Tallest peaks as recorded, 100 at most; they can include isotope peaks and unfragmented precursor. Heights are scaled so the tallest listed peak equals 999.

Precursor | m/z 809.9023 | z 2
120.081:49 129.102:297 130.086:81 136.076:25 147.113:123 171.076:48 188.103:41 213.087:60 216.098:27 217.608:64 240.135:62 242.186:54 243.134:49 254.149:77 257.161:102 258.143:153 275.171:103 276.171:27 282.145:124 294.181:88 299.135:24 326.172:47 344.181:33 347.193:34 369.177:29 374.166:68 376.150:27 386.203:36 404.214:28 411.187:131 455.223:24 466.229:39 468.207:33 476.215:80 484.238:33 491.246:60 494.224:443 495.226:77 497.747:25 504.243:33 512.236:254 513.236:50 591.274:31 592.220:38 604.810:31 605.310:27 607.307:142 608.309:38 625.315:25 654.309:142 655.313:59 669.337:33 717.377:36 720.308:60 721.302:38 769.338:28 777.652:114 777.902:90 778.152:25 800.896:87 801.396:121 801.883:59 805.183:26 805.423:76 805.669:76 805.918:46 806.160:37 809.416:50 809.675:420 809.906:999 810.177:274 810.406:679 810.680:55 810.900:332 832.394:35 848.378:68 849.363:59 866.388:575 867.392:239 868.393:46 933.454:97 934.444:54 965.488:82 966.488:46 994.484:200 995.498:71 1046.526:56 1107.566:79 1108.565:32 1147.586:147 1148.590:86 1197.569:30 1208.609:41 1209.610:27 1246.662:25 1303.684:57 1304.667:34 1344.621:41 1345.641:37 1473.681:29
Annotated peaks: 147.113 is y1, 275.171 is y2, 404.214 is y3, 491.246 is y4, 654.309 is y5, 769.338 is y6, 866.388 is y7, 994.484 is y8, 497.747 is y8++, 1107.566 is y9, 1208.609 is y10, 604.810 is y10++, 669.337 is y11++, 282.145 is b3, 411.187 is b4, 512.236 is b5, 625.315 is b6, 965.488 is b9, 1344.621 is b12, 129.102 is y1-H2O, 130.086 is y1-NH3, 257.161 is y2-H2O, 258.143 is y2-NH3, 386.203 is y3-H2O, 848.378 is y7-H2O, 849.363 is y7-NH3, 494.224 is b5-H2O, 607.307 is b6-H2O, 1197.569 is b11-H2O, 254.149 is a3, 484.238 is a5, 800.896 is prec-H2O++, 801.396 is prec-NH3++, 809.906 is prec++, 213.087 is internal-PD, 242.186 is internal-LK, 243.134 is internal-LE, 326.172 is internal-LET-H2O, 344.181 is internal-LET, 376.150 is internal-PDY, 504.243 is internal-KPDY, 592.220 is internal-PDYSE, 136.076 is imm(Y), 495.226 is b5-H2O M+1, 513.236 is b5 M+1, 605.310 is y10++ M+1, 608.309 is b6-H2O M+1, 655.313 is y5 M+1, 810.406 is prec++ M+1, 810.900 is prec++ M+2, 867.392 is y7 M+1, 868.393 is y7 M+2, 966.488 is b9 M+1, 1108.565 is y9 M+1, 1209.610 is y10 M+1
Suggested sequence: (-17.03)-QGLETLKPDYSEQK (confident, 99%)
Mods: cyclisation to pyroglutamate on the N-terminus; Calculated mass: 1617.7886 Da; Share of listed intensity explained: 70%; Bonds covered: 11 of 13; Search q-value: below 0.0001; Protein match: FMR1-interacting protein NUFIP2 (Nufip2, Q5F2E7); Residues: 256-269; Taxon: Mus musculus; Order taken from the database: Q1-L3

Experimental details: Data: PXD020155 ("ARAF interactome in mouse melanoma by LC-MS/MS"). The analysed material came from Mus musculus. The study asks which proteins bind ARAF in NRAS-mutated mouse melanoma cells. Endogenous ARAF was immunoprecipitated from ARAF-only cells (BRAF and CRAF double knockout, 5 replicates) and from control cells with shRNA knockdown of ARAF (4 replicates). The immune complexes were compared by label-free quantitative LC-MS/MS. Sample details: strain: NRAS-mutated mouse melanoma cells; material: cultured melanoma cells; medium: HAM F-12 with 10% fetal bovine serum; extract: anti-ARAF immunoprecipitation, on-bead tryptic digest. Protease for the digest: trypsin. Setup: Q Exactive HF-X, HCD.